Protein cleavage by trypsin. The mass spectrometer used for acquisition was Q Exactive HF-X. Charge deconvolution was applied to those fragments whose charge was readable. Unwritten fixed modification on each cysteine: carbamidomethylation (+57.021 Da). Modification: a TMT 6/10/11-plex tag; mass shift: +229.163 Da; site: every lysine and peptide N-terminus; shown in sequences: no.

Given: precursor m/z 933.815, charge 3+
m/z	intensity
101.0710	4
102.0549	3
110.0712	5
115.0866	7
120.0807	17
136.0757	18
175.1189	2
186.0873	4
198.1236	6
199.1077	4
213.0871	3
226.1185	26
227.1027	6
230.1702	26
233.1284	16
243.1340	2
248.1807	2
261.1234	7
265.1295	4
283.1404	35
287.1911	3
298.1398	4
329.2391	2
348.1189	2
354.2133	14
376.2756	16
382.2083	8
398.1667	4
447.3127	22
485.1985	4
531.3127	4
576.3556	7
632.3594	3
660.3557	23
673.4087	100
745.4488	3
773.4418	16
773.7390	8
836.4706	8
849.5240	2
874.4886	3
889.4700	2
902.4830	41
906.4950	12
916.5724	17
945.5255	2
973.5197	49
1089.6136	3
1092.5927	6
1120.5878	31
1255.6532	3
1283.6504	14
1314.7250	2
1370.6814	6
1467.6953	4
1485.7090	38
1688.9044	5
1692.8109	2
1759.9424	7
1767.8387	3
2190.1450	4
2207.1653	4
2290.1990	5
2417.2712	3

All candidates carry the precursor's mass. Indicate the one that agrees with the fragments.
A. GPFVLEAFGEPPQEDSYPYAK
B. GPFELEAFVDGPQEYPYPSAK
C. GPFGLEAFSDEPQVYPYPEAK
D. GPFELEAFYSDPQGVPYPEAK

GPFELEAFYSDPQGVPYPEAK, candidate D. Matched b and y fragment ions: 5 for A, 9 for B, 7 for C and 18 for D.

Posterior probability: 0.99
Fragment assignments:
* 101.07 = immonium Q
* 102.05 = immonium E
* 120.08 = immonium F
* 136.08 = immonium Y
* 186.09 = internal-QG
* 198.12 = internal-PQ-CO
* 199.11 = internal-PE-CO
* 213.09 = internal-DP
* 226.12 = internal-PQ
* 227.10 = internal-PE
* 230.17 = intact tag
* 233.13 = internal-PY-CO
* 243.13 = internal-EL
* 261.12 = internal-PY
* 283.14 = internal-PQG
* 287.19 = b1
* 298.14 = internal-PEA
* 376.28 = y1
* 382.21 = internal-PQGV
* 398.17 = internal-DPQG
* 447.31 = y2
* 531.31 = b3
* 576.36 = y3
* 632.36 = a4
* 660.36 = b4
* 673.41 = y4
* 745.45 = a5
* 773.44 = b5
* 836.47 = y5
* 874.49 = a6
* 902.48 = b6
* 945.53 = a7
* 973.52 = b7
* 1089.61 = y8
* 1092.59 = a8
* 1120.59 = b8
* 1255.65 = a9
* 1283.65 = b9
* 1314.73 = y10
* 1370.68 = b10
* 1467.70 = b11-H2O
* 1485.71 = b11
* 1692.81 = b13-H2O
* 1767.84 = b14